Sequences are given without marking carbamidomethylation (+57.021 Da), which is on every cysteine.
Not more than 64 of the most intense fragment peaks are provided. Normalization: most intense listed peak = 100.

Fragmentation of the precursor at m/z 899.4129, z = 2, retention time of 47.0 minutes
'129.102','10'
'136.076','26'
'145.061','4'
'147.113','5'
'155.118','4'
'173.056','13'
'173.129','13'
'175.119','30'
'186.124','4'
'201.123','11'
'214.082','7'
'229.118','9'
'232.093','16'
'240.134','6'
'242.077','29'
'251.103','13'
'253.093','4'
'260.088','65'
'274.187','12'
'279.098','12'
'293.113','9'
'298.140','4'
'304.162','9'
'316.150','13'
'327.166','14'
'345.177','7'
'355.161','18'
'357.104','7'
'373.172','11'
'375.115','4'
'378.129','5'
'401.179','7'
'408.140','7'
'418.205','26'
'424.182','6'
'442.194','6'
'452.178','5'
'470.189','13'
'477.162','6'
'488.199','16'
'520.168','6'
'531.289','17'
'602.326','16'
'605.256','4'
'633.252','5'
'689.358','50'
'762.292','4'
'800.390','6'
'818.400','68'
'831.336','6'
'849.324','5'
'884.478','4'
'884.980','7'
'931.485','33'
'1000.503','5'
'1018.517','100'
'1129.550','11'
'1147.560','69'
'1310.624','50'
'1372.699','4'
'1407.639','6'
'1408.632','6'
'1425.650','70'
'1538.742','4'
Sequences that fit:
1. DGSIDYESIESAINER (0.99)
Calculated mass: 1796.8065 Da; Share of listed intensity explained: 87%; Cleavages seen: 14 of 15; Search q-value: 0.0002; From protein: Aluminum resistance family protein (Cthe_0794, A3DDK0); Protein positions: 158-173; Taxon: Acetivibrio thermocellus; Residues whose order the peaks leave open: D1-G2
Peak annotations: 1018.517 = y9, 1425.650 = y12, 1147.560 = y10, 818.400 = y7, 260.088 = b3, 1310.624 = y11, 689.358 = y6, 931.485 = y8, 175.119 = y1, 242.077 = b3-H2O, 418.205 = y3, 136.076 = imm Y, 355.161 = b4-H2O, 531.289 = y4, 488.199 = b5, 602.326 = y5, 232.093 = a3, 173.056 = b2, 173.129 = int. SI-CO, 251.103 = int. DY-CO, 316.150 = int. SID, 470.189 = b5-H2O, 279.098 = int. DY, 1129.550 = y10-H2O, 201.123 = int. SI, 373.172 = b4, 293.113 = int. YE, 304.162 = y2, 229.118 = int. ID, 408.140 = int. DYE, 345.177 = a4, 401.179 = y3-NH3, 1408.632 = y12-NH3, 800.390 = y7-H2O, 1407.639 = y12-H2O, 1000.503 = y9-H2O, 849.324 = b8-H2O, 633.252 = b6-H2O, 762.292 = b7-H2O, 145.061 = a2, 1538.742 = y13, 298.140 = int. SID-H2O

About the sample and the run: Conditions of this sample: organism: SEM1b microbial consortium (Ruminiclostridium thermocellum, Coprothermobacter proteolyticus, Methanothermobacter thermautotrophicus and others); material: cells from culture; medium: spruce cellulose medium; time: 23 h. Digestion was done with trypsin. Instrument used: Q Exactive. Fragmentation used: HCD.